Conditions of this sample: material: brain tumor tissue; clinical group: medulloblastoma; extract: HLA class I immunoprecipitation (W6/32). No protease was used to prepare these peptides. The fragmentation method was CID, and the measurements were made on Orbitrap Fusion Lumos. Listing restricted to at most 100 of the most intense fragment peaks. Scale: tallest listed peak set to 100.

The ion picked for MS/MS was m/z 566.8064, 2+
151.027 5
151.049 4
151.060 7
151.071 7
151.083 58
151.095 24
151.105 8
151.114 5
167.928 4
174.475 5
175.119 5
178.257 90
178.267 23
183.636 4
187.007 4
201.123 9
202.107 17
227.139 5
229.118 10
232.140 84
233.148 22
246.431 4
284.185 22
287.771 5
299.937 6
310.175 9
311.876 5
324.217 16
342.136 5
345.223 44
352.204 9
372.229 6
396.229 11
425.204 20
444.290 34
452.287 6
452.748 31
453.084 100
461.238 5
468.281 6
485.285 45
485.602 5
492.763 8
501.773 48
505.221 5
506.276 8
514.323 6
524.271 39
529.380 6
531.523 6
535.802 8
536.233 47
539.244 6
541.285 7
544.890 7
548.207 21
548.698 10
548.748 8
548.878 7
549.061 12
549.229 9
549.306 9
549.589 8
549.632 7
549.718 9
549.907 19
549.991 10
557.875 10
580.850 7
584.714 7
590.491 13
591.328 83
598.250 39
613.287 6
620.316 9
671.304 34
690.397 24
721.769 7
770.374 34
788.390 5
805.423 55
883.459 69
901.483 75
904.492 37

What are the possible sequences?
EVVDVM(+15.99)VIGR
ID confidence: high, 99%
Also possible: -

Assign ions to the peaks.
175.12,y1
201.12,a2
229.12,b2
232.14,y2
310.18,b3-H2O
345.22,y3
425.20,b4-H2O
444.29,y4
452.75,y8 2+
524.27,b5-H2O
591.33,y5
671.30,b6-H2O
690.40,y6
770.37,b7-H2O
788.39,b7
805.42,y7
883.46,b8-H2O
904.49,y8

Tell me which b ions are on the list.
b2 and b7.

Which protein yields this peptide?
Gephyrin (GPHN, Q9NQX3), residues 726 to 735.

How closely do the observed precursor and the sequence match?
m/z (calc) = 566.8052; error = +2.2 ppm.

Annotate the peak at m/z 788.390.
The signal at m/z 788.390 is annotated b7: the first 7 residues (EVVDVMV), charge 1+.